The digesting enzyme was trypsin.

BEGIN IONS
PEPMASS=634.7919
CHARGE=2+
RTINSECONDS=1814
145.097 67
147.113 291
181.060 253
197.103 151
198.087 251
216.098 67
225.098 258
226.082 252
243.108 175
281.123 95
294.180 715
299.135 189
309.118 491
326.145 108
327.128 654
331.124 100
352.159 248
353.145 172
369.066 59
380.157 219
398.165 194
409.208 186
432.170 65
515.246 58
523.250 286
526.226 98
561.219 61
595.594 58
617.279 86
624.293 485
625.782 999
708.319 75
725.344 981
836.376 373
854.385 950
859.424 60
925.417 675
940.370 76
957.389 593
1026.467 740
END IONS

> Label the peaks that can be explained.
{"147.113": "y_1", "294.180": "y_2", "409.208": "y_3", "523.250": "y_4", "624.293": "y_5", "725.344": "y_6", "854.385": "y_7", "925.417": "y_8", "1026.467": "y_9", "243.108": "b_2", "708.319": "y_6-NH3", "836.376": "y_7-H2O", "225.098": "b_2-H2O", "226.082": "b_2-NH3", "326.145": "b_3-H2O", "327.128": "b_3-NH3", "398.165": "b_4-NH3", "526.226": "b_5-H2O", "957.389": "b_9-H2O", "625.782": "parent-H2O^2", "198.087": "int. NT-H2O", "216.098": "int. NT", "331.124": "int. TND", "432.170": "int. TTND"}

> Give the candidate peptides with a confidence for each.
QNTAETTNDFK (confidence 0.99)

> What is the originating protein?
Probable rRNA-processing protein EBP2 homolog (EBP2, Q9LUJ5), residues 267 to 277 (shared; other genes: 1).

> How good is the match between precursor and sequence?
Calculation gives m/z 634.7913, hence an error of +0.9 ppm.

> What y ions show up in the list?
y1, y2, y3, y4, y5, y6, y7, y8 and y9.